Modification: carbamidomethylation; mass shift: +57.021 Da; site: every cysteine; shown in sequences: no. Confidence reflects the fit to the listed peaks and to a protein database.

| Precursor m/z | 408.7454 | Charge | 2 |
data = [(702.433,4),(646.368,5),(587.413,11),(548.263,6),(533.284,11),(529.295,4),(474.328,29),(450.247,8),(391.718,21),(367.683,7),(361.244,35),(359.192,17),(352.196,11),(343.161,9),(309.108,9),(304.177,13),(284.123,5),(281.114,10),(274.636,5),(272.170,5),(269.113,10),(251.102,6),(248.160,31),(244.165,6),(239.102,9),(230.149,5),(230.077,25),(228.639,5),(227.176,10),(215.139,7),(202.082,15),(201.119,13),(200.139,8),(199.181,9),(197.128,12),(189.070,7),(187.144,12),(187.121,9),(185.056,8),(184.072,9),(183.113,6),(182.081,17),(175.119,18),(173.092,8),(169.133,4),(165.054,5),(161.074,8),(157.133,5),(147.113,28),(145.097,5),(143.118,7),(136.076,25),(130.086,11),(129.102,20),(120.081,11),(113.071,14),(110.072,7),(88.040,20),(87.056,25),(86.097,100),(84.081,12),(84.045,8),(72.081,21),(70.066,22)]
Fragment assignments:
147.113 y1
248.160 y2
361.244 y3
474.328 y4
587.413 y5
702.433 y6
230.077 b2
343.161 b3
129.102 y1-18
130.086 y1-17
230.149 y2-18
87.056 a1
202.082 a2
84.081 imm(K-17)
86.097 imm(L/I)
88.040 imm(D)
Possible peptides:
- NDLILTK | 99%
Chemical formula: C36H65N9O12 | Error: +1.2 ppm | Explained intensity: 45% | Bonds covered: 6 of 6 | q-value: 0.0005 | Order taken from the database: none

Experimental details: Biological source: Psylliodes chrysocephalus. Recorded for this sample: material: whole body, adult females (pool of 4). The peptides result from digestion with trypsin. Instrument: Q Exactive (fragmentation by HCD).